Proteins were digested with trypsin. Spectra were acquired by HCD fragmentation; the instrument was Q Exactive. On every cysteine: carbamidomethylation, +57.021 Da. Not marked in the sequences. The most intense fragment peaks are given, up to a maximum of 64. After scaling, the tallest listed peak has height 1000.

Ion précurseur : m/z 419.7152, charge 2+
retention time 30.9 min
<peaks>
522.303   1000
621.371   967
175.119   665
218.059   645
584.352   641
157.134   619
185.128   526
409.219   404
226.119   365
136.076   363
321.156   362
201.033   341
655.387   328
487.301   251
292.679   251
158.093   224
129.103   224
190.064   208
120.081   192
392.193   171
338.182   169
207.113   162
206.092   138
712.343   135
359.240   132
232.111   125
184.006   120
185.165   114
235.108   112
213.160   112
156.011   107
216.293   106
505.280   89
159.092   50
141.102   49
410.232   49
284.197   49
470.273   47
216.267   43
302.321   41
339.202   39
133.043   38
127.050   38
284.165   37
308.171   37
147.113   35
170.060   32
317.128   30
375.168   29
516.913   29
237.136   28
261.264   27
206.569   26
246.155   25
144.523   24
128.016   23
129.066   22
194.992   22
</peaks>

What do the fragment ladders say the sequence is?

At charge 2+, a precursor m/z of 419.7152 gives a neutral mass of 837.416 Da.

y series, C-terminal end first, starting from the mass of water plus a proton (19.018):
y1 175.119: +156.101 = R
y2 338.182: +163.063 = Y
y3 409.219: +71.037 = A
y4 522.303: +113.084 = L/I
y5 621.371: +99.068 = V
Whole peptide (MH+) minus the last y ion: 217.05 = a mass that would fit C(+57.02) + G

The b series goes from the N-terminus, and its starting value is a proton (1.007):
b2 218.059: +217.052 = a mass that would fit C(+57.02) + G
b3 317.128: +99.069 = V

Reading, N- to C-terminus: (217.052 Da)VLAYR (unresolved stretches are given as masses). I and L are not distinguished.

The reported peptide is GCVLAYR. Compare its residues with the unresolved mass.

217.052: GC(cam), 217.052 by calculation
Calculated mass 837.417 Da; observed 837.416 Da.

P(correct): 99%
Fragment assignments:
ion	m/z
y(1)+	175.119
y(2)+	338.182
y(3)+	409.219
y(4)+	522.303
y(5)+	621.371
b(2)+	218.059
b(3)+	317.128
y(1)-NH3+	158.093
y(2)-NH3+	321.156
y(3)-NH3+	392.193
y(4)-NH3+	505.280
a(2)+	190.064
LA-CO internal	157.134
LA internal	185.128
VL-CO internal	185.165
AY-CO internal	207.113
VL internal	213.160
AY internal	235.108
VLA internal	284.197
imm C(cam)	133.043
imm Y	136.076